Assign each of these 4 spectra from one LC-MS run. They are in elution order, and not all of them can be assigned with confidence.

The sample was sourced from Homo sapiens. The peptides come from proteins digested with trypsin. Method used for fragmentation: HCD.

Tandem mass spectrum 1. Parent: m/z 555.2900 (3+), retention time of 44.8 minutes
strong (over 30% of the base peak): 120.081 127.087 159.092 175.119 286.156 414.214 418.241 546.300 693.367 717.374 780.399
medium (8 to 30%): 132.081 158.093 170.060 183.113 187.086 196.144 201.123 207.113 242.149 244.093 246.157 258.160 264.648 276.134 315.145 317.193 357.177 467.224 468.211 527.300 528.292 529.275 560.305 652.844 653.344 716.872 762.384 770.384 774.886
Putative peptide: VWQLQDLSFQTAAR with an M+1 precursor
Confidence: very likely
Assignments:
y(1) 175.12
y(2) 246.16
y(3) 317.19
y(4) 418.24
y(5) 546.30
y(6) 693.37
y(7) 780.40
b(2) 286.16
b(3) 414.21
b(4) 527.30
b(6) 770.38
y(1)-NH3 158.09
y(5)-H2O 528.29
y(5)-NH3 529.28
y(5)-H2O²⁺ 264.65
y(7)-H2O 762.38
a(2) 258.16
int LS-H2O 183.11
int LS 201.12
int QL 242.15
int QD 244.09
int FQ 276.13
int WQ 315.15
int LQD 357.18
immonium F 120.08
immonium W 159.09

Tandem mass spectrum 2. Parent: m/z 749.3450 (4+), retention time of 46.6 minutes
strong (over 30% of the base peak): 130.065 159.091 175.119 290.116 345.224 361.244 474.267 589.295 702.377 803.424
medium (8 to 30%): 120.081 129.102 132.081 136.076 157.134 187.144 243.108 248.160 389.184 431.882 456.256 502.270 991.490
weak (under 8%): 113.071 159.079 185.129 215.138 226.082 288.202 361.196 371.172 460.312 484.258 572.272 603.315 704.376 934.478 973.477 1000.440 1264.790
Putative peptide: AINQGNYGWQAGN[Deamidated]HSAFWGMTLDEGIR
Confidence: long shot
Lower-ranked matches: AINQGN[Deamidated]YGWQAGNHSAFWGMTLDEGIR [long shot]; AIN[Deamidated]QGNYGWQAGNHSAFWGMTLDEGIR [long shot]; AINQGNYGWQ[Deamidated]AGNHSAFWGMTLDEGIR [long shot]
Too few site-determining ions to place the modification firmly.
Assignments, assuming the first:
y(1) 175.12
y(2) 288.20
y(3) 345.22
y(4) 474.27
y(5) 589.30
y(6) 702.38
y(7) 803.42
y(9) 991.49
b(2) 185.13
y(4)-H2O 456.26
y(5)-NH3 572.27
y(9)-H2O 973.48
a(2) 157.13
int TL-CO 187.14
int TL 215.14
int NQ 243.11
int GMT 290.12
immonium F 120.08
immonium Y 136.08
immonium W 159.09

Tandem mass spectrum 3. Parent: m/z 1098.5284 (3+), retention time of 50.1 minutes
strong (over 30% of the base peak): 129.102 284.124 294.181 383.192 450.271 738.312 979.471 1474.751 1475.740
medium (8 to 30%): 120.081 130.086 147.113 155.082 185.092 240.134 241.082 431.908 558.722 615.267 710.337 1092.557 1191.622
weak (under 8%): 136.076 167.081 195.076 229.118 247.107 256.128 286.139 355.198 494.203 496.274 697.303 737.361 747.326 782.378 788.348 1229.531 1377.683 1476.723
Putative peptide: PSSSVM[Oxidation]NMHEIYTVLNPGEVLPTAFEASEK
Confidence: toss-up
Lower-ranked matches: PSSSVMNM[Oxidation]HEIYTVLNPGEVLPTAFEASEK [long shot]
Too few site-determining ions to place the modification firmly.
Assignments, assuming the first:
y(1) 147.11
y(6) 710.34
y(9) 979.47
y(10) 1092.56
y(11) 1191.62
y(13) 1377.68
y(14) 1474.75
b(2) 185.09
b(9)²⁺ 494.20
b(10)²⁺ 558.72
b(11) 1229.53
b(11)²⁺ 615.27
b(13)²⁺ 747.33
y(1)-H2O 129.10
y(1)-NH3 130.09
b(2)-H2O 167.08
b(13)-H2O²⁺ 738.31
b(14)-NH3²⁺ 788.35
int PG 155.08
int EV 229.12
int PGE 284.12
int GEV 286.14
int PGEV 383.19
int PGEVL 496.27
immonium F 120.08
immonium Y 136.08

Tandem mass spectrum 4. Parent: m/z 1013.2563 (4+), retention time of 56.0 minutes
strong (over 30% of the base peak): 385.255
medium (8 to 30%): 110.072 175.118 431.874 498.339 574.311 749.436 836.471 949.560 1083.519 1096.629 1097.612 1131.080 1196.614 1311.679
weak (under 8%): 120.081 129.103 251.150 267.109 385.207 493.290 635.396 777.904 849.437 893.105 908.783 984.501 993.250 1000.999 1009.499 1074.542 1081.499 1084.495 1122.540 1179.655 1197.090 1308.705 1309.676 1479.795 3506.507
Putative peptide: KNLHNMVFIVDPAHETTAELM[Oxidation]NTAEMFLSNHIPLR
Confidence: toss-up
Lower-ranked matches: KNLHNMVFIVDPAHETTAELMNTAEM[Oxidation]FLSNHIPLR [toss-up]
Too few site-determining ions to place the modification firmly.
Assignments, assuming the first:
y(1) 175.12
y(3) 385.26
y(4) 498.34
y(5) 635.40
y(6) 749.44
y(7) 836.47
y(8) 949.56
y(9) 1096.63
b(4) 493.29
b(8) 984.50
b(9) 1097.61
b(11) 1311.68
b(13) 1479.80
b(19)²⁺ 1074.54
b(20)²⁺ 1131.08
b(10)-NH3 1179.66
b(18)-H2O²⁺ 1001.00
b(20)-NH3²⁺ 1122.54
int LH 251.15
int HE 267.11
immonium H 110.07
immonium F 120.08